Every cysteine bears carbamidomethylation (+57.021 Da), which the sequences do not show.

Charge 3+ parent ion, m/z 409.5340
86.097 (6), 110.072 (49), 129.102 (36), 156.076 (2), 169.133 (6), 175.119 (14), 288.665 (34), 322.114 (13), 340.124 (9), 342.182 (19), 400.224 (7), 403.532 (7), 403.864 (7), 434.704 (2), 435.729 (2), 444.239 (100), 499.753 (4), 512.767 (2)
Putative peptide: SDHPVDASSRR
Reliability: probable, 90%
PTMs: none | Calculated mass: 1225.5800 Da | Error: +0.2 ppm | Cleavages seen: 4 of 10 | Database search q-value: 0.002 | Protein: CTP synthase (pyrG, Q88MG1) | Protein positions: 211-221 | Taxon: Pseudomonas putida | Measured neutral mass: 1225.580 Da | Residues the ladder does not order: S1-D2, P4-D6, A7-R10
Ions assigned: 110.072 [immonium H], 175.119 [y1], 288.665 [y5 2+], 322.114 [b3-H2O], 340.124 [b3], 342.182 [y9 3+], 403.532 [parent-H2O 3+], 403.864 [parent-H2O 3+ iso1], 435.729 [y8-NH3 2+], 444.239 [y8 2+], 512.767 [y9 2+]

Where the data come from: Species sampled: Pseudomonas putida KT2440. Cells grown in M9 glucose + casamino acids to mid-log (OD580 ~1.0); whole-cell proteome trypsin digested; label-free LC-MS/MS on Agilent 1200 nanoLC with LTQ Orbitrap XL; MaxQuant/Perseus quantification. The sample: strain: PaW85 (KT2440 isogenic); material: whole cells; genotype: wild type; medium: M9 glucose + casamino acids; time: mid-log phase. Digestion protease: trypsin. The data come from LTQ Orbitrap XL.